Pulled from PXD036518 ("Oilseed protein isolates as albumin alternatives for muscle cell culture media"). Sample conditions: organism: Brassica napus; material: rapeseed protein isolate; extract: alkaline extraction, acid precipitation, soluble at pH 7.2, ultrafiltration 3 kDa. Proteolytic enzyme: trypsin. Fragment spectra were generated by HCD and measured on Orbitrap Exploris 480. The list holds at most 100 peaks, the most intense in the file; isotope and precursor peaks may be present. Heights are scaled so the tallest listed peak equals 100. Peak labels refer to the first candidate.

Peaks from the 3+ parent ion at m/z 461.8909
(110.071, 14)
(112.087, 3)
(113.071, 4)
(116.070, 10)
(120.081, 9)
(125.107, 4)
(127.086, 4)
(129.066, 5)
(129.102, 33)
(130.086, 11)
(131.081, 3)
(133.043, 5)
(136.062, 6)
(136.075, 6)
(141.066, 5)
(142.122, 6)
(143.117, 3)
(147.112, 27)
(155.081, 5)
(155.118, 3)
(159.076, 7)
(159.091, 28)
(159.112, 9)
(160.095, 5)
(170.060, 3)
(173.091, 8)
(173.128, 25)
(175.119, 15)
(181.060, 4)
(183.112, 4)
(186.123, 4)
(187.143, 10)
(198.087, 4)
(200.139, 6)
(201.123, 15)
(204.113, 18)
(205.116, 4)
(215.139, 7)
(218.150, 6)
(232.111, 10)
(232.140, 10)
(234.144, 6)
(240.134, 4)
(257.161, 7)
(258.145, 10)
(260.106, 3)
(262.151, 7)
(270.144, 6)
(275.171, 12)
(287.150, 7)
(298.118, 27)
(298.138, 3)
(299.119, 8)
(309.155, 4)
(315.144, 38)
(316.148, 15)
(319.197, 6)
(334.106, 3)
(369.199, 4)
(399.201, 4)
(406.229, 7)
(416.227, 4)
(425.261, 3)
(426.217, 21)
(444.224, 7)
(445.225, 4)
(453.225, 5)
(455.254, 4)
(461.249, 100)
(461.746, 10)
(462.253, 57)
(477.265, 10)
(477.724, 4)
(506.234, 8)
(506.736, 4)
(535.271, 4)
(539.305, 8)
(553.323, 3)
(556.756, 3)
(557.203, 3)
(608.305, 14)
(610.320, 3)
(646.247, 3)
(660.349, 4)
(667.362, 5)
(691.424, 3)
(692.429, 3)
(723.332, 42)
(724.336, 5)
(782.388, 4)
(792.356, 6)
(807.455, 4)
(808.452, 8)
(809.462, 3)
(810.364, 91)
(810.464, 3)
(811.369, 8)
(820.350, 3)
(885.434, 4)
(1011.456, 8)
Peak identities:
- y4, 426.217
- y1, 175.119
- Imm-H, 110.071
- y2, 232.140
- a2, 187.143
- y5, 539.305
- y10, 1011.456
- y10²⁺, 506.234
- b2, 215.139
- y6, 667.362
- y10²⁺ isotope, 506.736
- y3, 369.199
- y7, 782.388
- y9²⁺, 477.724
- y11²⁺, 556.756
- Imm-R-NH3, 112.087
ID: LTGTGGDDQLGHGR
Est. probability: 0.99
Lower-ranked matches: -
PTMs: none | Elemental formula: C55H90N20O22 | Monoisotopic mass: 1382.6539 Da | Share of listed intensity explained: 12% | Bond coverage: 11 of 13 | Residues the ladder does not order: L1-T2, G6-D7